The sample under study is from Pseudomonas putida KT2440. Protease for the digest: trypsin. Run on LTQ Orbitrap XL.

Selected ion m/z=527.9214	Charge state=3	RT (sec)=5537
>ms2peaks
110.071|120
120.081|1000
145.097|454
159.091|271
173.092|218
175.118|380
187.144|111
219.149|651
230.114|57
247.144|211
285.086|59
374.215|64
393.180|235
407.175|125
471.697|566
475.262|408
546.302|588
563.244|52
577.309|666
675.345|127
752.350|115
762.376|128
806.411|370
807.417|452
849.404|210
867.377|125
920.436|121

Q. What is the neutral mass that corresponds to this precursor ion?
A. 1580.742 Da, i.e. (m/z − 1.00728) × 3.

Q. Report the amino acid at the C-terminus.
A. Arginine (R).

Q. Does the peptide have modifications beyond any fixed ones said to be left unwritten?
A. No, none.

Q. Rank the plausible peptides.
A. TAFDGAVASSEATAQR (confidence 99%)

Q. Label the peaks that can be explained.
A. {"y1+": 175.118, "y3+": 374.215, "y4+": 475.262, "y5+": 546.302, "y6+": 675.345, "y7+": 762.376, "y8+": 849.404, "y9+": 920.436, "b2+": 173.092, "b6+": 563.244, "a2+": 145.097, "F immonium": 120.081}

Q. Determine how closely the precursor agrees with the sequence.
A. The deviation from the calculated m/z of 527.9216 is -0.4 ppm.

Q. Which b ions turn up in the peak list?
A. b2 and b6.